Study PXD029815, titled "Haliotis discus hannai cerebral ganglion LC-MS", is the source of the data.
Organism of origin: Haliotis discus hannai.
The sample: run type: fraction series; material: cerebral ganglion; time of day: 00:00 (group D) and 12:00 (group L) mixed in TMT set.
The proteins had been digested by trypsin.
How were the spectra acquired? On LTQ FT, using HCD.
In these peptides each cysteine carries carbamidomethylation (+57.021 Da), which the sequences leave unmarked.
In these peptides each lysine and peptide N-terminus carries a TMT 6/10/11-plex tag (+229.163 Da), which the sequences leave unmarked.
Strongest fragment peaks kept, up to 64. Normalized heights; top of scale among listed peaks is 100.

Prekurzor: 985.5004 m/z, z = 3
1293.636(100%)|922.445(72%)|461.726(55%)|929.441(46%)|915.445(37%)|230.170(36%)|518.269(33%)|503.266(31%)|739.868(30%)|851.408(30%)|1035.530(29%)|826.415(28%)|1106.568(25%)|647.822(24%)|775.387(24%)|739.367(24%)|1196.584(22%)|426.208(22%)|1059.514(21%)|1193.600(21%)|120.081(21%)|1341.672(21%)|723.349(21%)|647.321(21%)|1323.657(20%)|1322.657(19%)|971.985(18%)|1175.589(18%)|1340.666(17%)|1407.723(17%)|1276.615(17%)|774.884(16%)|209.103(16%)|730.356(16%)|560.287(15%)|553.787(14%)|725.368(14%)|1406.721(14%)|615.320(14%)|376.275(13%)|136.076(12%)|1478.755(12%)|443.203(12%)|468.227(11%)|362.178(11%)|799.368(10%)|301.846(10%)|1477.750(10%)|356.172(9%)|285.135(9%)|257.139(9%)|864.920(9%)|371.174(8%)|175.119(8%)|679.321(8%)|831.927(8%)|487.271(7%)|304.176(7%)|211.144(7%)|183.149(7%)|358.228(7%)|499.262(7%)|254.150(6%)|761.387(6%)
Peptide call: SADGYQAIASFHALPPLCPNPSAANR
Confidence: confident
Other possibilities: none close
Modifications: only the fixed ones; Formula: C127[13C]4H201N36[15N]O39S; Calculated monoisotopic mass: 2953.4708 Da; Matched intensity: 73%; Source protein: Hemocyanin type 1 (A0A7R6RYX0); Residues the ladder does not order: S1-D3, P16-C18, P19-N20, S22-N25
Peak assignments: y1+ = 175.119; y5+ = 518.269; y6+ = 615.320; y8+ = 826.415; y11+ = 1196.584; y12+ = 1293.636; y12++ = 647.321; y13+ = 1406.721; b3+ = 503.266; b4+ = 560.287; b5+ = 723.349; b6+ = 851.408; b7+ = 922.445; b8+ = 1035.530; b9+ = 1106.568; b10+ = 1193.600; b11+ = 1340.666; b12++ = 739.367; b13++ = 774.884; y12-NH3+ = 1276.615; b10-H2O+ = 1175.589; b11-H2O+ = 1322.657; b12-H2O++ = 730.356; precursor++ = 1477.750; internal LP-CO = 183.149; internal HA = 209.103; internal LP = 211.144; internal FH-CO = 257.139; internal FH = 285.135; internal FHA = 356.172; internal PLC = 371.174; internal ASFH = 443.203; internal PPLC = 468.227; internal PPLCPN = 679.321; imm F = 120.081; imm Y = 136.076; cleaved tag = 230.170; y12++ isotope = 647.822; b12++ isotope = 739.868; b13++ isotope = 775.387; b11-H2O+ isotope = 1323.657; b11+ isotope = 1341.672; y13+ isotope = 1407.723